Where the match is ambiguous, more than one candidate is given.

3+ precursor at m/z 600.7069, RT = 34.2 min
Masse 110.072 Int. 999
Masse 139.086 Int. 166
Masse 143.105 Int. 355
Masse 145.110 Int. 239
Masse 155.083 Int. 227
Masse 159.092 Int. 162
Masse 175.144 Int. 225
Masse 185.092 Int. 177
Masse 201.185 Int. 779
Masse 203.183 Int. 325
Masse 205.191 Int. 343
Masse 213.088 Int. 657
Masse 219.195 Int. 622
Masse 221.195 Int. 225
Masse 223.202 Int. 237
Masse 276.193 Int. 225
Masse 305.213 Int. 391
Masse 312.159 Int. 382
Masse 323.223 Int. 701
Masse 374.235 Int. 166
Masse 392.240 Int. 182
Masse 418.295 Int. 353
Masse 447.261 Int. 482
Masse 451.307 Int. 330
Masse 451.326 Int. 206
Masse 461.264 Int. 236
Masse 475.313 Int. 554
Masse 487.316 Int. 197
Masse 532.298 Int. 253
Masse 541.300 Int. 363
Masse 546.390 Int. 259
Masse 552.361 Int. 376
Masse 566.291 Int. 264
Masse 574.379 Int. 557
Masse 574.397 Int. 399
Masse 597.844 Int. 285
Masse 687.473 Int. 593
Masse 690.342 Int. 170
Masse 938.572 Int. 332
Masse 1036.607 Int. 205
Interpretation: (+304.21)-LGVLHPDVITK(+304.21) 0.99
Modified residues: an iTRAQ 8-plex tag on the N-terminus and an iTRAQ 8-plex tag on K11
Bond coverage: 7 of 10
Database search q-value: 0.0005
Species: Felis catus
Fragment annotation:
Masse 110.072 Int. 999 (Imm-H)
Masse 139.086 Int. 166 (unknown)
Masse 143.105 Int. 355 (unknown)
Masse 145.110 Int. 239 (unknown)
Masse 155.083 Int. 227 (unknown)
Masse 159.092 Int. 162 (unknown)
Masse 175.144 Int. 225 (unknown)
Masse 185.092 Int. 177 (unknown)
Masse 201.185 Int. 779 (unknown)
Masse 203.183 Int. 325 (unknown)
Masse 205.191 Int. 343 (unknown)
Masse 213.088 Int. 657 (unknown)
Masse 219.195 Int. 622 (unknown)
Masse 221.195 Int. 225 (unknown)
Masse 223.202 Int. 237 (unknown)
Masse 276.193 Int. 225 (unknown)
Masse 305.213 Int. 391 (cleaved tag)
Masse 312.159 Int. 382 (unknown)
Masse 323.223 Int. 701 (unknown)
Masse 374.235 Int. 166 (unknown)
Masse 392.240 Int. 182 (unknown)
Masse 418.295 Int. 353 (b1)
Masse 447.261 Int. 482 (unknown)
Masse 451.307 Int. 330 (unknown)
Masse 451.326 Int. 206 (y1)
Masse 461.264 Int. 236 (unknown)
Masse 475.313 Int. 554 (b2)
Masse 487.316 Int. 197 (unknown)
Masse 532.298 Int. 253 (unknown)
Masse 541.300 Int. 363 (unknown)
Masse 546.390 Int. 259 (a3)
Masse 552.361 Int. 376 (y2)
Masse 566.291 Int. 264 (unknown)
Masse 574.379 Int. 557 (b3)
Masse 574.397 Int. 399 (unknown)
Masse 597.844 Int. 285 (unknown)
Masse 687.473 Int. 593 (b4)
Masse 690.342 Int. 170 (unknown)
Masse 938.572 Int. 332 (unknown)
Masse 1036.607 Int. 205 (b7)

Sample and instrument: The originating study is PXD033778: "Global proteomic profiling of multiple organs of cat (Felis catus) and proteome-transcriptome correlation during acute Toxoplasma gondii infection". Species: Felis catus. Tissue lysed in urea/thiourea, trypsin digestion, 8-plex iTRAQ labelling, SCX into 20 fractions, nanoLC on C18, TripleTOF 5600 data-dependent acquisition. Recorded for this sample: time: 7 days post-infection. The protease used was trypsin. Source instrument: TripleTOF 5600.